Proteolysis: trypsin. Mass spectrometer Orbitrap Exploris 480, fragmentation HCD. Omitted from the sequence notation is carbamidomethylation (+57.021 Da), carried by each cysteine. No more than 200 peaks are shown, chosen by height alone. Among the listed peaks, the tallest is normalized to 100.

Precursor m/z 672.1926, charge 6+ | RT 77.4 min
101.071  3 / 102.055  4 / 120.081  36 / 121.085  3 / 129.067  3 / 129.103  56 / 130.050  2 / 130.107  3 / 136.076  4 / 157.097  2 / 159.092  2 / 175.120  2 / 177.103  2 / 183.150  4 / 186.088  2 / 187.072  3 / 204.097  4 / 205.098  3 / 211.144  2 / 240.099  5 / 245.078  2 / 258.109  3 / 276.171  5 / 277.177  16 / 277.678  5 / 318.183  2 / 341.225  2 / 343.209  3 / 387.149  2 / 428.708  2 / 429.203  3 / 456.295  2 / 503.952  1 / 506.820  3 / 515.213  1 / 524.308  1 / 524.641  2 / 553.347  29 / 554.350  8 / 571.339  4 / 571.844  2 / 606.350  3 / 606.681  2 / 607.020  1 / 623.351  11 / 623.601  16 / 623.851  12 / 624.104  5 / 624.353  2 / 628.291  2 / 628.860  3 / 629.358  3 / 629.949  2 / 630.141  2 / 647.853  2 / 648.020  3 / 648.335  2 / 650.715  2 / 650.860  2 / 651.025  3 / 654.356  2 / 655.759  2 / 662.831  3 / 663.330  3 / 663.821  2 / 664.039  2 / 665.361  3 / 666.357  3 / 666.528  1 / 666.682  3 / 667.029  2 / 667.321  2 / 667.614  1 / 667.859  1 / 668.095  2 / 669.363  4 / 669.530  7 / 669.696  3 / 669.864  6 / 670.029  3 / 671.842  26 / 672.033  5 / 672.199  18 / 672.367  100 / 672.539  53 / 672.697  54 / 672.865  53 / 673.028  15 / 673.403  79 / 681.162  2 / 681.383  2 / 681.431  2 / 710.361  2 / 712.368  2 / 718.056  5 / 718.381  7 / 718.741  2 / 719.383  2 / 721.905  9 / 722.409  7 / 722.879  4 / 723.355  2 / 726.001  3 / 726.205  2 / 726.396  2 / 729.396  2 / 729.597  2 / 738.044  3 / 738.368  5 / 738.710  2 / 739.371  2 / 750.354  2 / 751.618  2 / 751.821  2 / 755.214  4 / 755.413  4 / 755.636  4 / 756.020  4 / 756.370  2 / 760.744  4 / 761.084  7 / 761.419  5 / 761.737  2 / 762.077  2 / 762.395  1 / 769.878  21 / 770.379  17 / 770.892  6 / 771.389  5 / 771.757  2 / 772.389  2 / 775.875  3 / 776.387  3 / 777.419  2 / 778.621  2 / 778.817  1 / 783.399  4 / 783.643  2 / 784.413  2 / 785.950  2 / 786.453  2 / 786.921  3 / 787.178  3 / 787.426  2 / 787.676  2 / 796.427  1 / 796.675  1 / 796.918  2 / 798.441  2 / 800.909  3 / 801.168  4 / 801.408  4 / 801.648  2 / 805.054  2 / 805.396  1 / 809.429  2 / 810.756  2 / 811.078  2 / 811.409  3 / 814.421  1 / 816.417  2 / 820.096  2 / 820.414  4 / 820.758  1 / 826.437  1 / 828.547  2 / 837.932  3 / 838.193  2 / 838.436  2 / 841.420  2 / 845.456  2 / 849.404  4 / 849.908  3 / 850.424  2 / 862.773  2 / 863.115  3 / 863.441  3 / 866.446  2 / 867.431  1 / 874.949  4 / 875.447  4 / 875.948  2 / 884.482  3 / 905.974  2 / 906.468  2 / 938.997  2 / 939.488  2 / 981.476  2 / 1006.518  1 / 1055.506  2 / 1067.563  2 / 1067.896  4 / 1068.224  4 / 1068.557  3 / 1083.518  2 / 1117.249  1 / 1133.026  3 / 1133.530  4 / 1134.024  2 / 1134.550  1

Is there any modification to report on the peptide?
Yes, as follows: acetylation on the N-terminus.

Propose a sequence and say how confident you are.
{"[Acetyl]-SQEQLKKPQGEQDPIKYGDVFKVSDELAFKPIAPR": "99%"}

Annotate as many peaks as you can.
immonium F 120.081, y5 553.347, b13²⁺ 769.878, b13²⁺+i 770.379, y5²⁺ 277.177, y13²⁺ 721.905, y5+i 554.350, p-NH3⁶⁺+i 669.530, y20³⁺+i 761.084, y13²⁺+i 722.409, p-NH3⁶⁺+3i 669.864, b2-H2O 240.099, y19³⁺ 718.056, y20³⁺+2i 761.419, internal FK 276.171, y5²⁺+i 277.678, internal PI-CO 183.150, b15²⁺ 874.949, p-NH3⁶⁺ 669.363, y20³⁺ 760.744, a1 102.055, immonium Y 136.076, y10²⁺ 571.339, b15²⁺+i 875.447, b2 258.109, p-NH3⁶⁺+2i 669.696, y16³⁺ 606.350, immonium Q 101.071, y9²⁺ 506.820, internal GE 187.072, y3 343.209, y11²⁺+i 629.358, b22³⁺+2i 863.441, immonium F+i 121.085, b22³⁺+i 863.115, y11²⁺ 628.860, b7 884.482, b19³⁺ 738.044, y1 175.120, b22³⁺ 862.773, y14²⁺ 785.950, y10²⁺+i 571.844, y4 456.295, b5 628.291, y6²⁺ 341.225, y14²⁺+i 786.453, y16³⁺+i 606.681, b11²⁺ 648.335, b15²⁺+2i 875.948, b3 387.149, internal PI 211.144, internal QG 186.088, b16²⁺ 938.997, y14³⁺+i 524.641, b12²⁺ 712.368, internal DE 245.078, y21³⁺ 798.441, b1 130.050, b4 515.213, y14³⁺ 524.308, y16³⁺+2i 607.020

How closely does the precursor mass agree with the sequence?
Referenced to the computed m/z of 672.1915, the error is +1.6 ppm.

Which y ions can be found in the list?
y1, y3, y4, y5, y6, y9, y10, y11, y13, y14, y16, y19, y20 and y21.

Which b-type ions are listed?
b1, b2, b3, b4, b5, b7, b11, b12, b13, b15, b16, b19 and b22.